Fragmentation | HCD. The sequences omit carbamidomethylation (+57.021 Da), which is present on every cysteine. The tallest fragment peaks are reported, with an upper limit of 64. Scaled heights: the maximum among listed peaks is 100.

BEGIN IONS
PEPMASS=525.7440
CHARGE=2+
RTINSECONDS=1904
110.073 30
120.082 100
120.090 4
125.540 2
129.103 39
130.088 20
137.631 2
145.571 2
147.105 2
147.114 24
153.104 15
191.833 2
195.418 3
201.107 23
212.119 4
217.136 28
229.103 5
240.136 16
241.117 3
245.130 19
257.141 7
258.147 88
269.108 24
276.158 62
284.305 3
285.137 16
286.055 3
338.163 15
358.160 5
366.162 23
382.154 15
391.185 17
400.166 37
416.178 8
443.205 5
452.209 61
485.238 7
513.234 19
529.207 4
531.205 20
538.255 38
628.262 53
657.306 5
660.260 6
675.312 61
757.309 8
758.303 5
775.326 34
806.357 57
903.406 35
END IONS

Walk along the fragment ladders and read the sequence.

The precursor at m/z 525.7440 with charge 2+ has a neutral mass of 1049.473 Da.

y ladder as read from the C-terminus, with water plus a proton (19.018) as the base:
y1 147.114: +128.096 = K
y2 276.158: +129.044 = E
y3 391.185: +115.027 = D
y4 538.255: +147.070 = F
y5 675.312: +137.057 = H
y6 806.357: +131.045 = M
y7 903.406: +97.049 = P
Going from the last y ion to the whole peptide (MH+): 147.07 = F

b series read N-terminus first; origin at a proton (1.007):
b2 245.130: +244.123 = a gap that could be F + P, or L/I + M
b4 513.234: +268.104 = a gap that could be H + M
b6 775.326: +262.092 = a gap that could be D + F, or M + M
The last b ion falls 257.14 short of MH+ minus water, which corresponds to a gap that could be E + K, or R + T

The matched peptide reads FPMHFDEK and has a calculated mass of 1049.464 Da.

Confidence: almost certain
What each peak is:
m/z 110.073: immonium H
m/z 120.082: immonium F
m/z 129.103: y1-H2O+
m/z 130.088: y1-NH3+
m/z 147.114: y1+
m/z 201.107: PM-CO internal
m/z 217.136: a2+
m/z 229.103: PM internal
m/z 245.130: b2+
m/z 257.141: HF-CO internal
m/z 258.147: y2-H2O+
m/z 269.108: MH internal
m/z 276.158: y2+
m/z 285.137: HF internal
m/z 338.163: y5++
m/z 358.160: b3-H2O+
m/z 366.162: PMH internal
m/z 391.185: y3+
m/z 400.166: HFD internal
m/z 416.178: MHF internal
m/z 443.205: y7-H2O++
m/z 452.209: y7++
m/z 485.238: a4+
m/z 513.234: b4+
m/z 529.207: HFDE internal
m/z 531.205: MHFD internal
m/z 538.255: y4+
m/z 628.262: PMHFD internal
m/z 657.306: y5-H2O+
m/z 675.312: y5+
m/z 757.309: PMHFDE internal
m/z 775.326: b6+
m/z 806.357: y6+
m/z 903.406: y7+